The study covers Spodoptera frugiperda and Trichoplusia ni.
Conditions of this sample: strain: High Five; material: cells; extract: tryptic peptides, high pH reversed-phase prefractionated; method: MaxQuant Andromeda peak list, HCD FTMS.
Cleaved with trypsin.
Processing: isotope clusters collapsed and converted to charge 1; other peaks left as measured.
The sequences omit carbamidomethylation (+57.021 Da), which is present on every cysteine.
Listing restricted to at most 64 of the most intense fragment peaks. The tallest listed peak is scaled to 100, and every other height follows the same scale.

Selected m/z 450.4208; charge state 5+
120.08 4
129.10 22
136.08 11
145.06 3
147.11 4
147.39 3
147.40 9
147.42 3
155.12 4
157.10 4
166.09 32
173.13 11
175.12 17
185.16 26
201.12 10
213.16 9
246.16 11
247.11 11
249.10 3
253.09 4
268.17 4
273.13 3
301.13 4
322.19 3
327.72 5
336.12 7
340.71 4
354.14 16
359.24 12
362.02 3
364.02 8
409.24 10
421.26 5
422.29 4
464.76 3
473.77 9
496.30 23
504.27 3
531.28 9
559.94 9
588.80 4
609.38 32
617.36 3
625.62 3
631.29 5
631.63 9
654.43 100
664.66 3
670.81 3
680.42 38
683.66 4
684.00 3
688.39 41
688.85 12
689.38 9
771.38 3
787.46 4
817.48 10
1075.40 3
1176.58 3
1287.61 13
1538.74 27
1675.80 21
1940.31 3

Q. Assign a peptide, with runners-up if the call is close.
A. LSGVTDHYAQDDEHALHLAR
Certainty: 99%

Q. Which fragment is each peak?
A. 129.10: GV-CO internal; 136.08: Imm-Y; 145.06: SG internal; 157.10: GV internal; 173.13: a2; 175.12: y1; 201.12: b2; 246.16: y2; 253.09: DH internal; 273.13: HY-CO internal; 301.13: HY internal; 322.19: HAL internal; 340.71: y6^2; 354.14: TDH internal; 359.24: y3; 409.24: y7^2; 464.76: y8-H2O^2; 473.77: y8^2; 496.30: y4; 531.28: y9^2; 588.80: y10^2; 609.38: y5; 631.29: y16^3; 680.42: y6; 817.48: y7; 1176.58: y10; 1287.61: y11-NH3; 1538.74: y13; 1675.80: y14

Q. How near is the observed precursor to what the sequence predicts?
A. theoretical_mz=450.4206; error=+0.3 ppm.

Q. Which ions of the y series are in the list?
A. y1, y2, y3, y4, y5, y6, y7, y8, y9, y10, y13, y14 and y16.

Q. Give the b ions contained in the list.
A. b2.

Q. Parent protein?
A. Probable methylcrotonoyl-CoA carboxylase beta chain, mitochondrial (LOC113505602, A0A7E5WV76, Trichoplusia ni), residues 259 to 278.